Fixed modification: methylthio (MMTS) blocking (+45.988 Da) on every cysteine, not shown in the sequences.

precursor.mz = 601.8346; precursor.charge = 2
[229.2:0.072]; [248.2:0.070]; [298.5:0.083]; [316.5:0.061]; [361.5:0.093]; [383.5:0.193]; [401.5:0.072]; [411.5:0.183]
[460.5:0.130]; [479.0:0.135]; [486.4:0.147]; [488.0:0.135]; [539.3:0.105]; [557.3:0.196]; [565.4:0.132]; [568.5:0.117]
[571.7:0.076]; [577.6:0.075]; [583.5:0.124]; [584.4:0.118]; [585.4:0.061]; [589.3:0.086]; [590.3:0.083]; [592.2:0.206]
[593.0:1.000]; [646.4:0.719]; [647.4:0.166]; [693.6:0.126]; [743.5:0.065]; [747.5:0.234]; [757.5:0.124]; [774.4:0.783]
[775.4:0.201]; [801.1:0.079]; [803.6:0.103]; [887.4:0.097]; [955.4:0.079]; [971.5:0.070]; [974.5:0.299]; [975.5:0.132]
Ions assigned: 248.2 y2, 589.3 y5, 646.4 y6, 774.4 y7, 887.4 y8, 974.5 y9, 488.0 y9^2, 229.2 b2, 557.3 b5, 743.5 b7, 955.4 b9, 757.5 y7-17, 539.3 b5-18, 593.0 precursor-18^2, 647.4 y6 isotope, 775.4 y7 isotope, 975.5 y9 isotope
Call: LDSIQGEVITK 99%
Mods: none
Elemental formula: C52H91N13O19
Monoisotopic mass: 1201.6554 Da
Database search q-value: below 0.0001
Protein: Lysosome-associated membrane glycoprotein 5 (BEMITA_LOCUS8376, A0A9P0F643)
Protein positions: 256-266
Observed mass: 1201.655 Da
Order not shown by the fragments: L1-D2, V8-I9, T10-K11

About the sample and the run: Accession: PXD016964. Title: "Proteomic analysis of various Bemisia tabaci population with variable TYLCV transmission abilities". The sample under study is from Bemisia tabaci. Recorded for this sample: material: whole adult insects; medium: cotton seedlings. Proteins were subjected to digestion with trypsin. Which instrument? LTQ Orbitrap Velos. Fragments were measured at unit resolution, so match them within 0.5 m/z.